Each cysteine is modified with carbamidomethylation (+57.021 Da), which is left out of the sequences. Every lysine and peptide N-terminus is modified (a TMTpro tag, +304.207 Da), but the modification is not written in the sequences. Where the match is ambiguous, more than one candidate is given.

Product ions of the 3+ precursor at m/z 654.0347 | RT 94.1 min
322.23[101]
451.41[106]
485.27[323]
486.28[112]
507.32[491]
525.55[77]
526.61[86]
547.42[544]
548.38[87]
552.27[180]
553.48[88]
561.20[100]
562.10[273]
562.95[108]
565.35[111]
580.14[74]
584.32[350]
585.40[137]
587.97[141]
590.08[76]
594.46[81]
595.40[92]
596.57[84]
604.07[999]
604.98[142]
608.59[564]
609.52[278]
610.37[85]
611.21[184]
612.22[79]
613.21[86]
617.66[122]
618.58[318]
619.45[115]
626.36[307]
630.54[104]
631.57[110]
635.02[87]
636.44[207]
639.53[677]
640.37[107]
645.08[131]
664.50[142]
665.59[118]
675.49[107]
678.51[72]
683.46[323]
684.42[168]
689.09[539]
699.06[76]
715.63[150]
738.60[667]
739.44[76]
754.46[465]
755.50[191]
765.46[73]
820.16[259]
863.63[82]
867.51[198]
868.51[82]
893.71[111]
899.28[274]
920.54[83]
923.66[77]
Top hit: LFVDGQEIAVVYFR
Conf.: confident, 99%
Next best: none
Monoisotopic mass: 1959.0790 Da
Precursor error: +1.6 ppm
Explained intensity: 53%
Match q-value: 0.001
Assignments: y2+ (322.23), y3+ (485.27), y4+ (584.32), y5+ (683.46), y6+ (754.46), y7+ (867.51), b2+ (565.35), b3+ (664.50), b7++ (547.42), b8++ (604.07), b9++ (639.53), b10++ (689.09), b11++ (738.60), b12++ (820.16), b13++ (893.71), b9-H2O++ (630.54), a3+ (636.44), y3+ M+1 (486.28), y4+ M+1 (585.40), y5+ M+1 (684.42), y6+ M+1 (755.50), y7+ M+1 (868.51)

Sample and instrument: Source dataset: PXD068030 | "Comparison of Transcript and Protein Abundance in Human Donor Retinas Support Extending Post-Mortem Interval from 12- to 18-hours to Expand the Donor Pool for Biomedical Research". The biological material was derived from Homo sapiens. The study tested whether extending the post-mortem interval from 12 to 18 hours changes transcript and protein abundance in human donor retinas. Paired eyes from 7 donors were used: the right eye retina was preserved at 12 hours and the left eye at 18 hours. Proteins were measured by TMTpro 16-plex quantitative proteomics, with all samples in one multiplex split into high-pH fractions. The proteins underwent trypsin digestion. Tandem mass spectra were obtained on Orbitrap Eclipse by means of CID fragmentation. Fragment m/z values are accurate only to about 0.5.